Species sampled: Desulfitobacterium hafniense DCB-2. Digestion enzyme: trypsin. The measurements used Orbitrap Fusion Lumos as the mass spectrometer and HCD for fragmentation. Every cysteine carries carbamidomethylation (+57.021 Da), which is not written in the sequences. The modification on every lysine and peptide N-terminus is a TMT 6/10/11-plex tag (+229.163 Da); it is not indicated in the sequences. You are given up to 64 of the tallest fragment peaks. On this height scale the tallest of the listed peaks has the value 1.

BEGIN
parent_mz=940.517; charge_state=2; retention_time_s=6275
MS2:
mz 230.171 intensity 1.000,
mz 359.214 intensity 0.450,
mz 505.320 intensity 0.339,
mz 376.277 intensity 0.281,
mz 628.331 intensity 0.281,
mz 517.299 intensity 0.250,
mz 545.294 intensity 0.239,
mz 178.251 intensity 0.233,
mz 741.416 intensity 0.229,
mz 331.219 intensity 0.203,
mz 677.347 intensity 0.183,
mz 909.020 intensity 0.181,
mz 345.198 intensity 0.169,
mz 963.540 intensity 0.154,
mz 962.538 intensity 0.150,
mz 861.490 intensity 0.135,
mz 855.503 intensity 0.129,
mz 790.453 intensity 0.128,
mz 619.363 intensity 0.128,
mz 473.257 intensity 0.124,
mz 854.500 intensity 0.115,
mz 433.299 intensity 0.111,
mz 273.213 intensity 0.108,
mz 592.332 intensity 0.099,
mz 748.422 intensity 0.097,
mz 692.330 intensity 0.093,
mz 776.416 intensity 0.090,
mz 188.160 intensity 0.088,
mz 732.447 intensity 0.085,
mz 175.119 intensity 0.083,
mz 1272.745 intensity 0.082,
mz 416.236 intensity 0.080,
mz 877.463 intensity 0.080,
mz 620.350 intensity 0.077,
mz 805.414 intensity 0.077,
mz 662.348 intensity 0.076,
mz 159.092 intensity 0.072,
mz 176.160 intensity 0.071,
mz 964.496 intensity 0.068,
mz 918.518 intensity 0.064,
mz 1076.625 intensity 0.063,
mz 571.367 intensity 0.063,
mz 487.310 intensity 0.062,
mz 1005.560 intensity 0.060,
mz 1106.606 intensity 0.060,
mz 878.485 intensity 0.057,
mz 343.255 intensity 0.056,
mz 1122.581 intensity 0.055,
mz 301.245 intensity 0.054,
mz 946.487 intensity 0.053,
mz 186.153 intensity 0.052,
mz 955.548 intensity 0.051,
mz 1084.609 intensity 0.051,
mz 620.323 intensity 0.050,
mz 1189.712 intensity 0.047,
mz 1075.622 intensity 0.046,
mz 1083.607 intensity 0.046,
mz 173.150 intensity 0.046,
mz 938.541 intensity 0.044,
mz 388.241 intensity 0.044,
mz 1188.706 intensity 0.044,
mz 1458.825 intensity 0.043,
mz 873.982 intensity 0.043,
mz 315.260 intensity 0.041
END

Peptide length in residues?
The peptide is 12 residues long.

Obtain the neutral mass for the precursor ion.
1879.019 Da, the result of (m/z minus 1.00728) times 2.

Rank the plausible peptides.
EWM(ox)LITAGIDEK
Probability: 0.99
Also possible: -

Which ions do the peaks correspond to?
159.092 -> immonium W | 230.171 -> whole tag | 331.219 -> a1 | 359.214 -> b1 | 376.277 -> y1 | 473.257 -> y7-17^2+ | 487.310 -> y2-18 | 505.320 -> y2 | 517.299 -> a2 | 545.294 -> b2 | 620.350 -> y3 | 628.331 -> b3-64 | 692.330 -> b3 | 741.416 -> b4-64 | 790.453 -> y5 | 805.414 -> b4 | 854.500 -> b5-64 | 861.490 -> y6 | 955.548 -> b6-64 | 962.538 -> y7 | 963.540 -> y7 isotope | 1075.622 -> y8 | 1083.607 -> b8-64 | 1084.609 -> b8-64 isotope | 1188.706 -> y9 | 1189.712 -> y9 isotope

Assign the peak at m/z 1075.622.
You are looking at y8 at m/z 1075.622, which corresponds to the last 8 residues (ITAGIDEK), charge 1+.